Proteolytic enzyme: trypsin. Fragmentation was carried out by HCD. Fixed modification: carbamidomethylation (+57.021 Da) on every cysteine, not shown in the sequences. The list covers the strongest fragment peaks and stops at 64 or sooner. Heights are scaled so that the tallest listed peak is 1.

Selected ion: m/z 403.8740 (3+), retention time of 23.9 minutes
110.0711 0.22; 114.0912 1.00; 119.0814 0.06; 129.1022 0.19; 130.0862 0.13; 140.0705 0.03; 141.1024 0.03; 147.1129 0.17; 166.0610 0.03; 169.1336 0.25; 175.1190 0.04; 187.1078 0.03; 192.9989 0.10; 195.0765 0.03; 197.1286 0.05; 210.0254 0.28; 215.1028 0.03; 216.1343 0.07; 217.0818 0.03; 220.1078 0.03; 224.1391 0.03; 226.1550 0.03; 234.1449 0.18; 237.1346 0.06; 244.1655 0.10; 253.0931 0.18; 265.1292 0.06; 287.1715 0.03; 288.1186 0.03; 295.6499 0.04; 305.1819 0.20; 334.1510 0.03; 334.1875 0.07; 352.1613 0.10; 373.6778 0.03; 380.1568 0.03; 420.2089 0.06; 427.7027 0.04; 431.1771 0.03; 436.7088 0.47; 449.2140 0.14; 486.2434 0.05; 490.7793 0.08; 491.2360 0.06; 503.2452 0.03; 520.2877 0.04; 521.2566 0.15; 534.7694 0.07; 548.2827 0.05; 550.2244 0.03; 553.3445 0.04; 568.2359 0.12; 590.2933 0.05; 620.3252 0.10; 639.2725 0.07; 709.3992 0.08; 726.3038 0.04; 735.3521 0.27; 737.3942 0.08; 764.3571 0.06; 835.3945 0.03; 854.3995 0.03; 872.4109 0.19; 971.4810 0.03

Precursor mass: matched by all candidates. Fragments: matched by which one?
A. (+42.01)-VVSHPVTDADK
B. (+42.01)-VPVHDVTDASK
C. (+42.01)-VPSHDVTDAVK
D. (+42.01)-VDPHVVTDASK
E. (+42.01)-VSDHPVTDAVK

B, that is, (+42.01)-VPVHDVTDASK. Matched b and y ions per candidate: 2 for A, 14 for B, 4 for C, 9 for D and 2 for E.

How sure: very strong
Peak identities: 110.0711 imm(H), 114.0912 a1, 129.1022 y1-H2O, 130.0862 y1-NH3, 147.1129 y1, 169.1336 int. PV-CO, 187.1078 int. DV-CO, 197.1286 int. PV, 215.1028 int. DV, 216.1343 y2-H2O, 217.0818 int. TD, 234.1449 y2, 237.1346 int. VH, 253.0931 int. HD, 287.1715 y3-H2O, 288.1186 int. TDA, 295.6499 b5^2, 305.1819 y3, 334.1875 int. PVH, 352.1613 int. VHD, 420.2089 y4, 427.7027 y8-H2O^2, 431.1771 int. DVTD, 436.7088 y8^2, 449.2140 int. PVHD, 486.2434 y9^2, 503.2452 y5-H2O, 521.2566 y5, 534.7694 y10^2, 548.2827 int. PVHDV, 590.2933 b5, 620.3252 y6, 735.3521 y7, 854.3995 y8-H2O, 872.4109 y8, 971.4810 y9